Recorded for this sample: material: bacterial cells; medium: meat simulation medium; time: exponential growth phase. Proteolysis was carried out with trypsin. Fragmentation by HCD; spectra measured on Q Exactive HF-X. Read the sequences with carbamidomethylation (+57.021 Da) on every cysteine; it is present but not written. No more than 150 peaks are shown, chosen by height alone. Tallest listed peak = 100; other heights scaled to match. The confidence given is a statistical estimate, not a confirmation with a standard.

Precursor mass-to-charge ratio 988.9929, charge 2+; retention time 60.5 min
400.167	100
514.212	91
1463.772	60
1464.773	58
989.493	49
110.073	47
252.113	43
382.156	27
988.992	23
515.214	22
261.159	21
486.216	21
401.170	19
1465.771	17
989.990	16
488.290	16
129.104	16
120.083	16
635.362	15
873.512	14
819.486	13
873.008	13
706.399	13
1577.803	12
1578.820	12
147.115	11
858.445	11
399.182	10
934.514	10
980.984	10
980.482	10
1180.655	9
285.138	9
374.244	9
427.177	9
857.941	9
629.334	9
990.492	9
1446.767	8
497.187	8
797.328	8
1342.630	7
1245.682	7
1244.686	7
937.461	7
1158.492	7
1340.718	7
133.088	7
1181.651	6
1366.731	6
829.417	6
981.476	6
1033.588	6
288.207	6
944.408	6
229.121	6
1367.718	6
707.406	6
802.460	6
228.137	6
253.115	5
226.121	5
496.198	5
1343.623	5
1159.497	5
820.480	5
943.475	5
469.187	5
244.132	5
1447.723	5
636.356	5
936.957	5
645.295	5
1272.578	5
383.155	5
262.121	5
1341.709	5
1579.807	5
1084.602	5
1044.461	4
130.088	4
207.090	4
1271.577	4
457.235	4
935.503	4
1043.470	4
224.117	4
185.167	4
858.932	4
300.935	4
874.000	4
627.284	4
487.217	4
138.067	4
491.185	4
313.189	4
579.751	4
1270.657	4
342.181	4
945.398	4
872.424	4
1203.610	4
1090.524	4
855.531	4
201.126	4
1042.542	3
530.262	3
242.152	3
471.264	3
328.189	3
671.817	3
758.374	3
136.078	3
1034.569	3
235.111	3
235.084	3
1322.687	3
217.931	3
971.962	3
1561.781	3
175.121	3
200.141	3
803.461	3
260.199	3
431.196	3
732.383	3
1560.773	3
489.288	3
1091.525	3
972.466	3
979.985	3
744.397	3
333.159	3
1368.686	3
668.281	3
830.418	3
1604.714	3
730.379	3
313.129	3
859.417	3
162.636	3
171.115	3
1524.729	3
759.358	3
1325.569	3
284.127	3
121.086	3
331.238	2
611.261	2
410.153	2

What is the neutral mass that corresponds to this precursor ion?
Evaluating 2 × (m/z − 1.00728) gives 1975.971 Da.

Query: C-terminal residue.
Lysine, symbol K.

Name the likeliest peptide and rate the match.
1. DFHNPGEFVDLAFNLNK, 99%

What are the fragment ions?
H immonium (110.073), F immonium (120.083), F immonium iso1 (121.086), y1-H2O (129.104), y1-NH3 (130.088), y1 (147.115), internal NL-CO (200.141), internal DL-CO (201.126), internal HN-CO (224.117), internal NL (228.137), internal DL (229.121), a2 (235.111), y2-NH3 (244.132), internal HN (252.113), internal HN iso1 (253.115), y2 (261.159), internal FN (262.121), internal PGE (284.127), internal FH (285.138), internal VDL (328.189), internal AFN (333.159), internal NLN (342.181), y3 (374.244), b3-H2O (382.156), b3-H2O iso1 (383.155), internal FHN (399.182), b3 (400.167), b3 iso1 (401.170), internal PGEF (431.196), y4-NH3 (471.264), a4 (486.216), a4 iso1 (487.217), y4 (488.290), b4-H2O (496.198), b4-NH3 (497.187), b4 (514.212), b4 iso1 (515.214), b10++ (579.751), b5 (611.261), b11-H2O++ (627.284), y5 (635.362), internal PGEFVD (645.295), b6 (668.281), b12++ (671.817), y6 (706.399), y6 iso1 (707.406), y13++ (732.383), b7 (797.328), y7-NH3 (802.460), y7-NH3 iso1 (803.461), y7 (819.486), y15++ (857.941), y15++ iso1 (858.445), y8 (934.514), b8 (944.408), p-H2O++ (979.985), p-NH3++ (980.482), p-NH3++ iso1 (980.984), p++ (988.992), p++ iso1 (989.493), p++ iso2 (989.990), p++ iso3 (990.492), y9 (1033.588), b9 (1043.470), b10 (1158.492), b10 iso1 (1159.497), y10 (1180.655), y10 iso1 (1181.651), b11 (1271.577), b11 iso1 (1272.578), b12 (1342.630), b12 iso1 (1343.623), y12 (1366.731), y13-NH3 (1446.767), y13 (1463.772), y13 iso1 (1464.773), y13 iso2 (1465.771), y14-NH3 (1560.773), y14-NH3 iso1 (1561.781), y14 (1577.803), y14 iso1 (1578.820)